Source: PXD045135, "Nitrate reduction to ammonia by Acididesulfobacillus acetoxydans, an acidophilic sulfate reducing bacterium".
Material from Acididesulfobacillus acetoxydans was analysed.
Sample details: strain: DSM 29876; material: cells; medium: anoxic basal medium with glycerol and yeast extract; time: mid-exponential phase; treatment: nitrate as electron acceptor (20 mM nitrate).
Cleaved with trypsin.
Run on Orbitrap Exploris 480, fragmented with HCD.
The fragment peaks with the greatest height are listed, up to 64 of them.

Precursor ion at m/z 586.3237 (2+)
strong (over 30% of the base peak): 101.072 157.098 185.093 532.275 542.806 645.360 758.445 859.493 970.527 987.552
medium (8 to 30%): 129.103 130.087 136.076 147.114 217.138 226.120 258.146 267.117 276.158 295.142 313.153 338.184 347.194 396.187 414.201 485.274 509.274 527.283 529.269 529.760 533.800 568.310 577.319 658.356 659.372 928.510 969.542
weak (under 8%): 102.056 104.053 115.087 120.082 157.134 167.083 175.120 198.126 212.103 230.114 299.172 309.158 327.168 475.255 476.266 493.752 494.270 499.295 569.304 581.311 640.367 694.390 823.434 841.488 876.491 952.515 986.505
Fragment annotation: y1 at 147.114 | y2 at 276.158 | y3 at 347.194 | y4 at 475.255 | y5 at 532.275 | y6 at 645.360 | y7 at 758.445 | y8 at 859.493 | y9 at 987.552 | y10²⁺ at 542.806 | b2 at 185.093 | b3 at 313.153 | b4 at 414.201 | b5 at 527.283 | b6 at 640.367 | y1-H2O at 129.103 | y1-NH3 at 130.087 | y2-H2O at 258.146 | y8-H2O at 841.488 | y9-H2O at 969.542 | y9-NH3 at 970.527 | y9-H2O²⁺ at 485.274 | y10-H2O²⁺ at 533.800 | b2-H2O at 167.083 | b3-H2O at 295.142 | b4-H2O at 396.187 | b5-H2O at 509.274 | a2 at 157.098 | prec-H2O²⁺ at 577.319 | int PQ-CO at 198.126 | int QT-H2O at 212.103 | int PQ at 226.120 | int QT at 230.114 | int LGQ at 299.172 | int PQT-H2O at 309.158 | int PQT at 327.168 | Imm-Q at 101.072 | Imm-E at 102.056
Likeliest peptide: SPQTLLGQAEK (99%)
Modifications: none | Formula: C50H86N14O18 | Precursor mass error: +7.2 ppm | Matched intensity: 81% | Source protein: Radical SAM domain protein (DEACI_0050, A0A8S0W1K2) | Location: 294-304 | Protein's organism: Acididesulfobacillus acetoxydans | Precursor neutral mass: 1170.633 Da
Probable second peptide in the scan: LAYEIKDYR/2 at m/z 585.81, with y1 at 175.120 | y2 at 338.184 | y4 at 581.311 | y5 at 694.390 | y6 at 823.434 | y7 at 986.505